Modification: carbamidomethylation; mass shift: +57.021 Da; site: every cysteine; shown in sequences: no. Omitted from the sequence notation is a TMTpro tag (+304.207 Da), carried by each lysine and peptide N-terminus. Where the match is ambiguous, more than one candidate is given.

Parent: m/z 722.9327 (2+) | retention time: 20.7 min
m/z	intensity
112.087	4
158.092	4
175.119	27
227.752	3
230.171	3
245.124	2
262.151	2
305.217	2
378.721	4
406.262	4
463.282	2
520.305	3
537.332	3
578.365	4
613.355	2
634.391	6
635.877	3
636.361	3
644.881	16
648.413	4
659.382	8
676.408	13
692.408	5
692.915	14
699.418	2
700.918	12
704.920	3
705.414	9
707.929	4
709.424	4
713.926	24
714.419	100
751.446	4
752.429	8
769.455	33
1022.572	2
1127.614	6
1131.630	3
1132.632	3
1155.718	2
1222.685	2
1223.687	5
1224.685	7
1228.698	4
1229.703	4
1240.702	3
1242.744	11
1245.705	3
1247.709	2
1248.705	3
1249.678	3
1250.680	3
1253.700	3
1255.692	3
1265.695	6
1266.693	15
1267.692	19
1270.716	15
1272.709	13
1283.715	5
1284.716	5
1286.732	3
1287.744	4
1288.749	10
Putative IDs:
* TNRPPLSLSR, high, 99%
Molecular formula: C56[13C]7H110N18[15N]2O18
Calculated monoisotopic mass: 1443.8483 Da
Intensity explained: 49%
Cleavages seen: 5 of 9
Taxon: Homo sapiens
Order not shown by the fragments: P4-L8
Peak annotations: {"112.09": "R-17 immonium", "158.09": "y1-17", "175.12": "y1", "245.12": "y2-17", "262.15": "y2", "305.22": "tag ion", "406.26": "b1", "463.28": "y8^2", "520.31": "b2", "635.88": "b9^2", "648.41": "a3", "659.38": "b3-17", "676.41": "b3", "713.93": "precursor-18^2", "714.42": "precursor-17^2", "751.45": "y7-18", "752.43": "y7-17", "769.46": "y7", "1022.57": "y9-17"}

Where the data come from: Source organism: Homo sapiens. Cell lysis in 8 M urea/EPPS, reduction (TCEP), alkylation (iodoacetamide), chloroform-methanol precipitation, Lys-C/trypsin digestion, TMTpro/TMTproD labelling with bridge channel, pooling, Sep-Pak desalting; Orbitrap Exploris 480 / Eclipse LC-MS/MS. Sample details: material: cells. Proteolysis was carried out with trypsin. Dissociation method: HCD.